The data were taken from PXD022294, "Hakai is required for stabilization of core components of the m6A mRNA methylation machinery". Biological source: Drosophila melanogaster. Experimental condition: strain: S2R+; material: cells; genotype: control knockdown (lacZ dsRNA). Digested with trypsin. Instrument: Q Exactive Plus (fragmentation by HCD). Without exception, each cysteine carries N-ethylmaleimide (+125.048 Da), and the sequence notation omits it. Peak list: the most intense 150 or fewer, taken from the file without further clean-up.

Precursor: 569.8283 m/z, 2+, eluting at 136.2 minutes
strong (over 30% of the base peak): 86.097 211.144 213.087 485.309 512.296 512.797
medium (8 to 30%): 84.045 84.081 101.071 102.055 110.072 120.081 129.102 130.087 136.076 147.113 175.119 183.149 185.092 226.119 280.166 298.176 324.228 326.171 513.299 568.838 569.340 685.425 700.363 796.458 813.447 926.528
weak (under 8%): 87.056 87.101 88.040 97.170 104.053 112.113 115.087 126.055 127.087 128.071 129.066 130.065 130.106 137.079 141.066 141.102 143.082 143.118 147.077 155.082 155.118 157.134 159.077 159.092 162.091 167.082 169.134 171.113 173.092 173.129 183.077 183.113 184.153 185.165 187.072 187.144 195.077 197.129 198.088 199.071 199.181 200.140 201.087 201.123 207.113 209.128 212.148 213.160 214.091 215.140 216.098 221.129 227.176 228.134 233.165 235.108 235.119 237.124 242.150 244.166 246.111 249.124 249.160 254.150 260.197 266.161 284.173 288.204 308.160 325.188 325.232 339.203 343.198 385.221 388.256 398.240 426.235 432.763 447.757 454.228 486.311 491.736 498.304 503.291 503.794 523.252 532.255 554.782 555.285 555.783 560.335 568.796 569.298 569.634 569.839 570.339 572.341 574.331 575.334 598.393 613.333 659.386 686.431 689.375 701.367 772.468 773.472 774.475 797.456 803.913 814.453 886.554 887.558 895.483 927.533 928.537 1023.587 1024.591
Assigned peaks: 147.113 y1 +K, 260.197 y2 +L, 388.256 y3 +Q, 485.309 y4 +P, 598.393 y5 +L, 685.425 y6 +S, 213.087 b2 +(+26.02)-EG, 326.171 b3 +L, 454.228 b4 +Q, 129.102 y1-H2O, 130.087 y1-NH3, 796.458 y7-NH3, 398.240 y7-H2O^2, 195.077 b2-H2O, 308.160 b3-H2O, 523.252 b5-H2O, 128.071 a1, 185.092 a2, 298.176 a3, 426.235 a4, 339.203 internal LPQ, 84.045 imm. E-H2O, 84.081 imm. K-NH3, 86.097 imm. L/I, 101.071 imm. Q, 102.055 imm. E, 87.101 imm. L/I+i, 130.106 y1-H2O+i, 214.091 b2+i, 486.311 y4+i, 686.431 y6+i, 797.456 y7-NH3+i
Match: (+26.02)-EGLQSLPQLK, probability 85%
Modified residues: an acetaldehyde adduct on the N-terminus
Share of listed intensity explained: 41%
Bond coverage: 8 of 9
Residues whose order the peaks leave open: E1-G2